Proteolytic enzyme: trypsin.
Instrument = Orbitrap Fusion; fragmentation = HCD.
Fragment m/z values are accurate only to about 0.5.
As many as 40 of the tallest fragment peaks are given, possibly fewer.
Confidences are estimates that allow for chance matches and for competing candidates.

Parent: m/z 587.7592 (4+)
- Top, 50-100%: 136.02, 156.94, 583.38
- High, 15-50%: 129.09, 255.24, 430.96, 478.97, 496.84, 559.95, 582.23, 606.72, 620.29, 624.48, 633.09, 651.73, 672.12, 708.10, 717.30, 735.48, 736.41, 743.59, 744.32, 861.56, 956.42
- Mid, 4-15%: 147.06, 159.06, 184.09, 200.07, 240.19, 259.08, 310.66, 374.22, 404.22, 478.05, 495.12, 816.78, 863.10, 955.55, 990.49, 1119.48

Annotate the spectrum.
y1	147.06
y3	404.22
y5	620.29
y5²⁺	310.66
y6	735.48
y8	955.55
y10²⁺	606.72
y17³⁺	708.10
b7-NH3	861.56
b8-NH3	990.49
b9-H2O²⁺	559.95
b10-H2O²⁺	624.48
Imm-Y	136.02
y6 13C	736.41

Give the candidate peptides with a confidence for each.
QVTRDYDEEEQGYDSEKEK (confidence 0.99)

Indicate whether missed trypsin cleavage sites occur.
Missed after R4 and K17; count 2.

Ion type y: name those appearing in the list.
y1, y3, y5, y6, y8, y10 and y17.

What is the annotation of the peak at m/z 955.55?
Peak at m/z 955.55, assigned y8: the last 8 residues (GYDSEKEK), charge 1+.